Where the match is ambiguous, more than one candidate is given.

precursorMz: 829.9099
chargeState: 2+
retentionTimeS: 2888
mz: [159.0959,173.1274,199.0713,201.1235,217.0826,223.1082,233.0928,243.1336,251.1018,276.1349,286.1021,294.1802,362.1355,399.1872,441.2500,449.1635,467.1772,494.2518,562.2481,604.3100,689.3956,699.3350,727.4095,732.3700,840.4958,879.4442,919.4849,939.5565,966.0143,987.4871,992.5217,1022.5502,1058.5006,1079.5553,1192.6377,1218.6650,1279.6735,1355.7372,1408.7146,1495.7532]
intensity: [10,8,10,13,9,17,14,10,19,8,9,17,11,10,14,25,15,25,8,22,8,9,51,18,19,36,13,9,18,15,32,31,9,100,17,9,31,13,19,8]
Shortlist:
* YSESISLFQYFFK [99%]
Mods: none
Matched intensity: 64%
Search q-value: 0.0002
Peak annotations: 173.13 = int SI-CO, 199.07 = int SE-H2O, 201.12 = int SI, 217.08 = int SE, 223.11 = a2, 233.09 = b2-H2O, 251.10 = b2, 276.13 = int FQ, 294.18 = y2, 362.14 = b3-H2O, 441.25 = y3, 449.16 = b4-H2O, 467.18 = b4, 562.25 = b5-H2O, 604.31 = y4, 732.37 = y5, 879.44 = y6, 992.52 = y7, 1079.56 = y8, 1192.64 = y9, 1279.67 = y10, 1408.71 = y11, 1495.75 = y12

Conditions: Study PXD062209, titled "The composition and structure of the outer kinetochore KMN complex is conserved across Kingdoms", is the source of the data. The sample is from Arabidopsis thaliana. The sample: material: cell suspension culture; extract: GSrhino affinity purification, on-bead digest. The digest was prepared with trypsin. The data come from Q Exactive.